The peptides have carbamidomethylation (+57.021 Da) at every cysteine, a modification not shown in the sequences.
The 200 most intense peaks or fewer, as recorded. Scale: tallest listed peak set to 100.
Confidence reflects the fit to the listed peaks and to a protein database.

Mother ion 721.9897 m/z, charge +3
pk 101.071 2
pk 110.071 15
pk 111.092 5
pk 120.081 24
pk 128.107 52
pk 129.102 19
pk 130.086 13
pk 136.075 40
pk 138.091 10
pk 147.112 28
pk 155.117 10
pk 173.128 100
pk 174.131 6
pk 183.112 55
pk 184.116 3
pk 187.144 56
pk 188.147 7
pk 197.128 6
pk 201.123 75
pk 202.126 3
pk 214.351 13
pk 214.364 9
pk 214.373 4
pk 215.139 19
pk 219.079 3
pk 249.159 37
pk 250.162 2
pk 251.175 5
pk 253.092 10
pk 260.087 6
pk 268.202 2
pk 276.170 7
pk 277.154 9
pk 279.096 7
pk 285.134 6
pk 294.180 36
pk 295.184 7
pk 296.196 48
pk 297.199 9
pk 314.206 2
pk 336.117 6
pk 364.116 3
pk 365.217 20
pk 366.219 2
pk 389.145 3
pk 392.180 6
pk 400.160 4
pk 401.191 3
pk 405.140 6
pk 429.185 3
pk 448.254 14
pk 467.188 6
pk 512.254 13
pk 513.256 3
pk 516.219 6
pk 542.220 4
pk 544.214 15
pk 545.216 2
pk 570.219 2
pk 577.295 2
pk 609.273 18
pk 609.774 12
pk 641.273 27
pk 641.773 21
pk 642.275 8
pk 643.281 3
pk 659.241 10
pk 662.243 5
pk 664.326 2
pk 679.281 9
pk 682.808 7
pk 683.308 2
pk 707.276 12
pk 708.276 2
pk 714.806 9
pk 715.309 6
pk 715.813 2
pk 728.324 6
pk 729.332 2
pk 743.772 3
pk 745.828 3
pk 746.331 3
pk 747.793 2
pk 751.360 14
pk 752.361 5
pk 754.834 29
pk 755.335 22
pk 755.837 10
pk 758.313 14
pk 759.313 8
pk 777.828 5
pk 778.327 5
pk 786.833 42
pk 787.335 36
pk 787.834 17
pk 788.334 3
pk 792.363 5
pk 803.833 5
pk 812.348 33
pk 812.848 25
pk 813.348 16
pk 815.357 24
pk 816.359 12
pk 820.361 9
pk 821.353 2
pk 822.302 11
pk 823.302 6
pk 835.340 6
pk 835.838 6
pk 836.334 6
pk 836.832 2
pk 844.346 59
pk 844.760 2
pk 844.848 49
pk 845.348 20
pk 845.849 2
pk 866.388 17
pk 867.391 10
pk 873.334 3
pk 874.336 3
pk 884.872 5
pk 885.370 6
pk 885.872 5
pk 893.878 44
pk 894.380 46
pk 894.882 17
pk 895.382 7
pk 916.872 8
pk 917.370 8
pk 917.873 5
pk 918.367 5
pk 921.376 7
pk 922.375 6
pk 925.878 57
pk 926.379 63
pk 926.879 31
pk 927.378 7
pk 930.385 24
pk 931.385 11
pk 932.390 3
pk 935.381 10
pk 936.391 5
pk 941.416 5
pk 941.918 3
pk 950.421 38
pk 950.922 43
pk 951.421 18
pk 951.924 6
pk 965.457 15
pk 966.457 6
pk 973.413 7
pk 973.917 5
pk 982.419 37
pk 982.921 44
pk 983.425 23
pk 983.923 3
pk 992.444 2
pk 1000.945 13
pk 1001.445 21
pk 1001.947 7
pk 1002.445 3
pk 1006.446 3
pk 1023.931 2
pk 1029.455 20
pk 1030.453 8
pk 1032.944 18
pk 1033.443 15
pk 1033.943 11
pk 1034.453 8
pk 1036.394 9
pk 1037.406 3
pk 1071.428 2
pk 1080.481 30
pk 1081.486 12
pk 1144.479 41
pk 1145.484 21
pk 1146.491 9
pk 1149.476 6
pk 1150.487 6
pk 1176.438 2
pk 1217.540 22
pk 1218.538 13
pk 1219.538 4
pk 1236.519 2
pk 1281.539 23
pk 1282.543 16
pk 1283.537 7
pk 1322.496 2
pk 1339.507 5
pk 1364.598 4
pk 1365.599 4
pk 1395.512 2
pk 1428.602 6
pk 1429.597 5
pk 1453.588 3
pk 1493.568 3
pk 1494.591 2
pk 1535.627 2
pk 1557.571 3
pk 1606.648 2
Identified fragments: 110.071 = imm. H; 120.081 = imm. F; 129.102 = y(1)-H2O; 130.086 = y(1)-NH3; 136.075 = imm. Y; 147.112 = y(1); 173.128 = a(2); 174.131 = a(2)+i; 183.112 = y(3)(2+); 187.144 = internal-TL-CO; 188.147 = internal-TL-CO+i; 197.128 = internal-TL-H2O; 201.123 = b(2); 202.126 = b(2)+i; 215.139 = internal-TL; 219.079 = internal-M[Oxidation]A; 253.092 = internal-HD; 260.087 = internal-DGS; 276.170 = y(2)-H2O; 277.154 = y(2)-NH3; 279.096 = internal-YD; 285.134 = internal-FH; 294.180 = y(2); 295.184 = y(2)+i; 296.196 = b(3)-H2O; 297.199 = b(3)-H2O+i; 314.206 = b(3); 336.117 = internal-YDG; 364.116 = internal-SEM[Oxidation]; 365.217 = y(3); 366.219 = y(3)+i; 392.180 = internal-LYD; 400.160 = internal-FHD; 429.185 = internal-GSFH; 448.254 = y(4)-CH4SO; 467.188 = internal-HDVD; 512.254 = y(4); 513.256 = y(4)+i; 577.295 = y(5)-CH4SO; 609.273 = y(11)-CH4SO(2+); 609.774 = y(11)-CH4SO(2+)+i; 641.273 = y(11)(2+); 641.773 = y(11)(2+)+i; 642.275 = y(11)(2+)+2i; 664.326 = y(6)-CH4SO; 682.808 = y(12)-CH4SO(2+); 683.308 = y(12)-CH4SO(2+)+i; 714.806 = y(12)(2+); 715.309 = y(12)(2+)+i; 715.813 = y(12)(2+)+2i; 728.324 = y(6); 729.332 = y(6)+i; 751.360 = y(7)-CH4SO; 752.361 = y(7)-CH4SO+i; 754.834 = y(14)-CH4SO(2+); 755.335 = y(14)-CH4SO(2+)+i; 755.837 = y(14)-CH4SO(2+)+2i; 777.828 = y(14)-H2O(2+); 778.327 = y(14)-NH3(2+); 786.833 = y(14)(2+); 787.335 = y(14)(2+)+i; 787.834 = y(14)(2+)+2i; 788.334 = y(14)(2+)+3i; 812.348 = y(15)-CH4SO(2+); 812.848 = y(15)-CH4SO(2+)+i; 813.348 = y(15)-CH4SO(2+)+2i; 815.357 = y(7); 816.359 = y(7)+i; 835.340 = y(15)-H2O(2+); 835.838 = y(15)-H2O(2+)+i; 836.334 = y(15)-H2O(2+)+2i; 836.832 = y(15)-H2O(2+)+3i; 844.346 = y(15)(2+); 844.848 = y(15)(2+)+i; 845.348 = y(15)(2+)+2i; 845.849 = y(15)(2+)+3i; 866.388 = y(8)-CH4SO; 867.391 = y(8)-CH4SO+i; 893.878 = y(16)-CH4SO(2+); 894.380 = y(16)-CH4SO(2+)+i; 894.882 = y(16)-CH4SO(2+)+2i; 895.382 = y(16)-CH4SO(2+)+3i; 916.872 = y(16)-H2O(2+); 917.370 = y(16)-H2O(2+)+i; 917.873 = y(16)-H2O(2+)+2i; 918.367 = y(16)-H2O(2+)+3i; 925.878 = y(16)(2+); 926.379 = y(16)(2+)+i; 926.879 = y(16)(2+)+2i; 927.378 = y(16)(2+)+3i; 930.385 = y(8); 931.385 = y(8)+i; 932.390 = y(8)+2i; 950.421 = y(17)-CH4SO(2+); 950.922 = y(17)-CH4SO(2+)+i; 951.421 = y(17)-CH4SO(2+)+2i; 951.924 = y(17)-CH4SO(2+)+3i; 965.457 = y(9)-CH4SO; 966.457 = y(9)-CH4SO+i; 973.413 = y(17)-H2O(2+); 973.917 = y(17)-H2O(2+)+i; 982.419 = y(17)(2+); 982.921 = y(17)(2+)+i; 983.425 = y(17)(2+)+2i; 983.923 = y(17)(2+)+3i; 1000.945 = y(18)-CH4SO(2+); 1001.445 = y(18)-CH4SO(2+)+i; 1001.947 = y(18)-CH4SO(2+)+2i; 1002.445 = y(18)-CH4SO(2+)+3i; 1023.931 = y(18)-H2O(2+); 1029.455 = y(9); 1030.453 = y(9)+i; 1032.944 = y(18)(2+); 1033.443 = y(18)(2+)+i; 1033.943 = y(18)(2+)+2i; 1034.453 = y(18)(2+)+3i; 1080.481 = y(10)-CH4SO; 1081.486 = y(10)-CH4SO+i; 1144.479 = y(10); 1145.484 = y(10)+i; 1146.491 = y(10)+2i; 1217.540 = y(11)-CH4SO; 1218.538 = y(11)-CH4SO+i; 1219.538 = y(11)-CH4SO+2i; 1281.539 = y(11); 1282.543 = y(11)+i; 1283.537 = y(11)+2i; 1428.602 = y(12); 1429.597 = y(12)+i
Interpretation: VTLYDGSFHDVDSSEM[Oxidation]AFK
ID confidence: 99%
Error: +0.3 ppm | Intensity explained: 84% | Bonds covered: 16 of 18 | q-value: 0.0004 | Order taken from the database: G6-S7, S14-E15

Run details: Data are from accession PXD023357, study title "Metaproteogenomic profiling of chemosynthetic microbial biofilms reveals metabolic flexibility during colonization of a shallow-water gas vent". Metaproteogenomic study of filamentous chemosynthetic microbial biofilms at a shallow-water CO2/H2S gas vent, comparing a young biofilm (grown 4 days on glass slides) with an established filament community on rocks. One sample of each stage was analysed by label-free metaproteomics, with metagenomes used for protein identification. Sample conditions: organism: microbial mat metagenome (Epsilon- and Gammaproteobacteria); material: filamentous microbial biofilm; setting: shallow-water marine gas vent, about 3 m depth; extract: total protein, Laemmli buffer and urea, in-gel trypsin digest; method: label-free nanoLC-MS/MS, C18, Q Exactive HF, data-dependent acquisition. The protein sample was treated with trypsin for digestion.